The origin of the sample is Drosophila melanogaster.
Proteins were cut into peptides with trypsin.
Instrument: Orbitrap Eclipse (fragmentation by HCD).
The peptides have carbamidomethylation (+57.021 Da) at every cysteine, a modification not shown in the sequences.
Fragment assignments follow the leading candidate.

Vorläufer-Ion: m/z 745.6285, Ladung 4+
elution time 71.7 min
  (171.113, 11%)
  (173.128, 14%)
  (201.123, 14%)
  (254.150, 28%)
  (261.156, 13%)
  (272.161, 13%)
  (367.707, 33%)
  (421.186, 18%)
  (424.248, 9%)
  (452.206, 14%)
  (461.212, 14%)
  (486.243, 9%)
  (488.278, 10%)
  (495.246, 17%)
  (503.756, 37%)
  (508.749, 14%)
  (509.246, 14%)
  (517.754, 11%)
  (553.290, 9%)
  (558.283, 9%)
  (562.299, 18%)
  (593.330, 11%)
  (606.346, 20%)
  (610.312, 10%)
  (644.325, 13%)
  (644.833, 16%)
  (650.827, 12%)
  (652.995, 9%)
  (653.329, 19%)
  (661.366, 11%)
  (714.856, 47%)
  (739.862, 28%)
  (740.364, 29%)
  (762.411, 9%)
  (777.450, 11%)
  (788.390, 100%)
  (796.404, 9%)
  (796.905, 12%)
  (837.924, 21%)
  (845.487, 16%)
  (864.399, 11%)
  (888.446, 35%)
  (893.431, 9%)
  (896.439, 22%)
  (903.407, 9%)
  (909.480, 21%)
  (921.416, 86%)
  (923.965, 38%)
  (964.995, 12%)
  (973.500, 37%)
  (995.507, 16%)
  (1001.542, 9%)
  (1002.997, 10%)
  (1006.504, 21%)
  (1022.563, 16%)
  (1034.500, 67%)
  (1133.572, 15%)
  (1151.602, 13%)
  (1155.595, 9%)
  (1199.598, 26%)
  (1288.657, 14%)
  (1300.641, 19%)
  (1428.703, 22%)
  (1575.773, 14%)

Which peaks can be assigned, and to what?
261.156 y2 +NK; 421.186 y3 +C; 896.439 y7; 995.507 y8 +V; 1199.598 y10 +GF; 1300.641 y11 +T; 650.827 y11(2+); 1428.703 y13 +GA; 714.856 y13(2+); 1575.773 y14 +F; 788.390 y14(2+); 837.924 y15(2+) +V; 888.446 y16(2+) +T; 923.965 y17(2+) +A; 973.500 y18(2+) +V; 864.399 b9; 921.416 b10 +G; 461.212 b10(2+); 1034.500 b11 +I; 517.754 b11(2+); 1133.572 b12 +V; 653.329 b14(2+) +AT; 964.995 y18-NH3(2+); 903.407 b10-H2O; 452.206 b10-H2O(2+); 508.749 b11-H2O(2+); 509.246 b11-NH3(2+); 558.283 b12-H2O(2+); 644.325 b14-H2O(2+); 1006.504 a11; 171.113 internal-GI; 173.128 internal-TV-CO; 201.123 internal-TV; 254.150 internal-VAT-H2O; 272.161 internal-VAT; 644.833 b14-H2O(2+) 13C

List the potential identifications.
GTGGRSSFNGIVATVFGATGFVGRYVCNK, almost certain
Further peaks fit a co-eluting peptide: LRQAHQIQCVEDLVHEIFTVGPNFK, charge 4, m/z 745.39; its peaks: 562.299 y5; 606.346 b5; 661.366 y6; 762.411 y7; 909.480 y8; 1022.563 y9; 1151.602 y10